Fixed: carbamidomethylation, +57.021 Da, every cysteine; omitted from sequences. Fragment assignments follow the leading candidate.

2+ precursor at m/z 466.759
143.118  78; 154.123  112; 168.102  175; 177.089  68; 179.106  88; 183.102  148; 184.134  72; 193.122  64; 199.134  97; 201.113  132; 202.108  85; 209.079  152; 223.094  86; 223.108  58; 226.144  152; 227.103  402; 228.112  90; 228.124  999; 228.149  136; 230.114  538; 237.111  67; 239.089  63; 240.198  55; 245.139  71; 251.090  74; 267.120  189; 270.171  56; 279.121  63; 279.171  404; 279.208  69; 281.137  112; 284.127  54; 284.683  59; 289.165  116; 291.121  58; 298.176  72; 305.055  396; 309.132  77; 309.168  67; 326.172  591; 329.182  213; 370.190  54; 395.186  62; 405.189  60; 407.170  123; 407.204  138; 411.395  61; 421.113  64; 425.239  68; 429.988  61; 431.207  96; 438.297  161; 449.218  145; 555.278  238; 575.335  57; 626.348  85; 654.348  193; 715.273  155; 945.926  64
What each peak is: 279.171 (y2 +FL), 230.114 (b2 +TQ), 329.182 (b3 +V), 555.278 (b5 +PE), 654.348 (b6 +V), 626.348 (a6)
Best match: TQVPEVFL (confidence 0.90)
Modified residues: none; Formula: C44H69N9O13; Calculated monoisotopic mass: 931.5015 Da; Explained intensity: 20%; Cleavages seen: 4 of 7; From protein: Vitamin D-binding protein (Gc, P21614); Location: 354-361; Species: Mus musculus; Measured neutral mass: 931.503 Da; Termini: one end was not made by the enzyme; Order not fixed by the main ion series: T1-Q2, P4-E5, F7-L8

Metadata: Origin (species): Mus musculus. Sample details: material: cerebrospinal fluid. Digestion was done with trypsin. The instrument was Q Exactive HF, and the fragmentation method was HCD.